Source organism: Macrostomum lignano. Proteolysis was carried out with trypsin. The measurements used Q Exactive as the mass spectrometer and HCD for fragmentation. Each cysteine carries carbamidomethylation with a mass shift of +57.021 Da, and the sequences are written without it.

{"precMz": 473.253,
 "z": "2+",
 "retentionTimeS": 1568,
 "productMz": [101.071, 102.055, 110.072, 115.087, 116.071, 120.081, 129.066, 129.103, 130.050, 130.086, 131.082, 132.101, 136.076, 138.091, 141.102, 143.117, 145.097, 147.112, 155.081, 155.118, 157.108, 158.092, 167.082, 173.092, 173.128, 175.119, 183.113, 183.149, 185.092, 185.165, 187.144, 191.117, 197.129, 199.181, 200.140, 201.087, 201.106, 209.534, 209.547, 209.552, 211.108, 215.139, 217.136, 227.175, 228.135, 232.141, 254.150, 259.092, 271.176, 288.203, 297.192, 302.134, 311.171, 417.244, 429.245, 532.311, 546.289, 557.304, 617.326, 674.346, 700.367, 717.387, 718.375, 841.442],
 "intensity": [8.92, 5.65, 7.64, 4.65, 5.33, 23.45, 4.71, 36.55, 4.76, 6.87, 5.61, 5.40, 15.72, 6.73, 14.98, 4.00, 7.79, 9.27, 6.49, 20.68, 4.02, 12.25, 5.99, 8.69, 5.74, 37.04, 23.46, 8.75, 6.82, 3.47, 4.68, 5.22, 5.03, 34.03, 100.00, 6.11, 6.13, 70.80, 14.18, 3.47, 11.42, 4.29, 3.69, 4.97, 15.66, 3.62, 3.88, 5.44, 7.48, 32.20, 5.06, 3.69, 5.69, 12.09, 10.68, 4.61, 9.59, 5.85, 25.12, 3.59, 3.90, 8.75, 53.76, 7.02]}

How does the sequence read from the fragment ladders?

The precursor's neutral mass is 944.491 Da, given m/z 473.253 and charge 2+.

y series, read from the C-terminus, starting from water plus a proton (19.018):
y1 175.119: +156.101 = R
y2 288.203: +113.084 = L/I
y3 417.244: +129.041 = E
y4 546.289: +129.045 = E
y5 617.326: +71.037 = A
y6 718.375: +101.049 = T
Whole peptide (MH+) minus the last y ion: 227.12 = a gap (could be A + R, or L/I + N, or Q + V, in either order)

Together the steps give [227.12 Da]TAEELR, with each open stretch written as its mass. Each L may be isoleucine.

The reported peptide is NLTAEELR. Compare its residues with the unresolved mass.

Gap 227.12 -> NL (227.127)
Whole peptide: calculated 944.493 Da, measured 944.491.

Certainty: 99%
Interpreted peaks: 102.055: imm E, 157.108: y1-H2O, 158.092: y1-NH3, 175.119: y1, 200.140: a2, 211.108: b2-NH3, 228.135: b2, 271.176: y2-NH3, 288.203: y2, 302.134: int. TAE, 311.171: b3-H2O, 417.244: y3, 546.289: y4, 617.326: y5, 700.367: y6-H2O, 718.375: y6